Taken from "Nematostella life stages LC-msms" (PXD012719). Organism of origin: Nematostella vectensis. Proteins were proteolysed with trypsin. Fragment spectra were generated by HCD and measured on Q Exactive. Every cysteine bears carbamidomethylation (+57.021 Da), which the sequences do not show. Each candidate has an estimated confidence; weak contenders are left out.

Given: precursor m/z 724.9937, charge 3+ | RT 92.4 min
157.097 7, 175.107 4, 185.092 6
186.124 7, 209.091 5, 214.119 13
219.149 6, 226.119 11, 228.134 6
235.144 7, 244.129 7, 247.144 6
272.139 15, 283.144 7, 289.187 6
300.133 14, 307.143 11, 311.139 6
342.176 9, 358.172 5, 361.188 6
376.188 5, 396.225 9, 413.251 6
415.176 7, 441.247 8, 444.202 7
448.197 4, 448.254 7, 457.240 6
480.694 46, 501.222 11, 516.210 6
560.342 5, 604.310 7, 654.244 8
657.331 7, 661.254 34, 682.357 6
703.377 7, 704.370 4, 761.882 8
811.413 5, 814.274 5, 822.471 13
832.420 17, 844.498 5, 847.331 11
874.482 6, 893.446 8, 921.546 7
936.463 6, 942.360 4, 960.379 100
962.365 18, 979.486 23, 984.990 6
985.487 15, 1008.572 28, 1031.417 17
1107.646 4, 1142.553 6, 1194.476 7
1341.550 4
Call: DKNVFVEFYAP[Oxidation]WCGHCK
Certainty: 75%
Competing matches: DKNVFVEFYAPW[Oxidation]CGHCK [10%]
Peak annotations (top candidate): 960.379 y7 | 480.694 y7^2 | 661.254 y5 | 979.486 b8 | 1031.417 y8 | 832.420 b7 | 272.139 internal P[Oxidation]W-CO | 300.133 internal P[Oxidation]W | 214.119 internal NV | 226.119 b2-H2O | 847.331 y6 | 307.143 y2 | 501.222 y4 | 654.244 internal P[Oxidation]WCGH | 186.124 internal NV-CO | 244.129 b2 | 1194.476 y9 | 157.097 internal AP[Oxidation]-CO | 283.144 internal FY-CO | 703.377 b6 | 604.310 b5 | 444.202 y3 | 219.149 internal VF-CO | 516.210 y8^2 | 457.240 b4 | 361.188 internal NVF | 1142.553 b9 | 311.139 internal FY | 247.144 internal VF | 185.092 internal AP[Oxidation] | 376.188 internal FVE | 814.274 internal P[Oxidation]WCGHC | 358.172 b3 | 1341.550 y10